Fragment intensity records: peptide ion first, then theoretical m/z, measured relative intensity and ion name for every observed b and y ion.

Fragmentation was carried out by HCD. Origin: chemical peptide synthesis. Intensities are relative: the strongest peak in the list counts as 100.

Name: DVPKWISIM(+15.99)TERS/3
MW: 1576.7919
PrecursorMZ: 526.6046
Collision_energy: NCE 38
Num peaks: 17
106.050 10 y1
215.103 39 b2
262.151 22 y2
312.155 3 b3
320.142 4 y5^2
391.194 27 y3
492.241 100 y4
626.330 12 b5
633.829 10 y10^2
639.277 85 y5
682.356 11 y11^2
739.414 6 b6
752.361 17 y6
826.446 9 b7
839.393 45 y7
952.477 29 y8
1138.556 32 y9

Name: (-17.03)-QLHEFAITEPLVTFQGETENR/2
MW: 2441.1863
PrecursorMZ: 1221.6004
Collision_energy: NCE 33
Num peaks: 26
175.119 5 y1
289.162 11 y2
362.182 55 b3
418.204 2 y3
491.225 91 b4
519.252 9 y4
638.293 74 b5
648.295 2 y5
705.316 9 y6
709.330 100 b6
822.414 23 b7
833.375 5 y7
923.462 4 b8
980.443 7 y8
1052.505 7 b9
1081.491 18 y9
1149.557 1 b10
1180.559 6 y10
1262.642 1 b11
1293.643 3 y11
1390.696 54 y12
1519.739 12 y13
1620.786 29 y14
1733.870 11 y15
1804.908 9 y16
1951.976 4 y17

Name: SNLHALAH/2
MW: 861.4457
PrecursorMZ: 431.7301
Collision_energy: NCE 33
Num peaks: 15
156.077 100 y1
202.082 43 b2
227.114 22 y2
274.651 16 y5^2
315.166 3 b3
331.193 6 y6^2
340.198 12 y3
388.214 4 y7^2
411.235 26 y4
452.225 6 b4
523.262 14 b5
548.294 17 y5
636.346 9 b6
661.378 4 y6
707.383 3 b7

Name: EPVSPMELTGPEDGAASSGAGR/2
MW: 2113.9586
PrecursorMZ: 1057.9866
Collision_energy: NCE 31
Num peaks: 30
175.119 7 y1
227.103 7 b2
232.140 6 y2
303.178 3 y3
326.171 6 b3
360.199 8 y4
413.203 13 b4
447.231 11 y5
534.263 16 y6
605.300 17 y7
616.779 2 y14^2
641.296 9 b6
676.337 5 y8
733.359 69 y9
770.339 6 b7
848.386 15 y10
851.889 21 y18^2
883.423 5 b8
895.405 6 y19^2
977.428 2 y11
984.471 3 b9
993.465 3 y21^2
1074.481 53 y12
1131.503 100 y13
1232.550 80 y14
1345.634 42 y15
1474.677 20 y16
1605.717 8 y17
1702.770 33 y18
1789.802 10 y19

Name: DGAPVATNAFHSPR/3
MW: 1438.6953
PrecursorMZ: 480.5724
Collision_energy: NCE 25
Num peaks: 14
173.056 32 b2
244.093 17 b3
272.172 2 y2
359.204 5 y3
465.233 5 y8^2
496.263 6 y4
500.752 32 y9^2
550.286 15 y10^2
598.812 100 y11^2
634.331 2 y12^2
643.331 3 y5
828.411 2 y7
929.459 2 y8
1000.496 5 y9

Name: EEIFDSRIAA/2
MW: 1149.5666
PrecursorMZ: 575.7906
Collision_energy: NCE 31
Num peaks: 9
161.092 8 y2
259.092 49 b2
372.177 6 b3
517.309 72 y5
632.336 68 y6
779.405 100 y7
877.405 5 b7
892.489 47 y8
1021.531 5 y9

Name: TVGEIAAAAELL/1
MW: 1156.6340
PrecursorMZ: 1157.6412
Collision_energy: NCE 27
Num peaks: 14
201.123 2 b2
245.186 1 y2
374.229 2 y3
387.187 16 b4
445.266 2 y4
500.271 18 b5
516.303 2 y5
571.309 25 b6
587.340 8 y6
642.346 51 b7
713.383 67 b8
784.420 59 b9
913.463 100 b10
1026.547 43 b11